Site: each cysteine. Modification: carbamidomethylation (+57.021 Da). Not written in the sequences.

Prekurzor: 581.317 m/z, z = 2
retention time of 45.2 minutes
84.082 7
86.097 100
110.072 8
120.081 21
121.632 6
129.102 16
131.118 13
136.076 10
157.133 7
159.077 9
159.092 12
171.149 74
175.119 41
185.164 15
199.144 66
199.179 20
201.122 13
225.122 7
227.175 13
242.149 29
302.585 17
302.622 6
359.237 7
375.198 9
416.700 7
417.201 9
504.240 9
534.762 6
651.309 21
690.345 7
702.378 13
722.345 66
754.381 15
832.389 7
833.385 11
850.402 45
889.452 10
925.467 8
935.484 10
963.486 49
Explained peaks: 86.097: immonium L/I; 171.149: a2; 722.345: y6; 199.144: b2; 963.486: y8; 850.402: y7; 175.119: y1; 242.149: internal-LQ; 120.081: immonium F; 651.309: y5; 833.385: y7-NH3; 504.240: y4; 375.198: y3; 416.700: y7-H2O++; 832.389: y7-H2O
Likeliest peptide: VVLQAFEAER - 99%
Mods: none
Molecular formula: C52H84N14O16
Calculated mass: 1160.6190 Da
Share of listed intensity explained: 68%
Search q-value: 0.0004
From protein: Adenylyl cyclase-associated protein (ASPBRDRAFT_41332, A0A1L9UPL0)
Precursor neutral mass: 1160.619 Da
Order not fixed by the main ion series: A8-E9

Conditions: Source organism: Aspergillus brasiliensis CBS 101740. Sample conditions: strain: CBS 101740; material: conidia; treatment: untreated control; dose: 0 J/cm2. Digestion of the proteins employed trypsin. MS used: Q Exactive HF.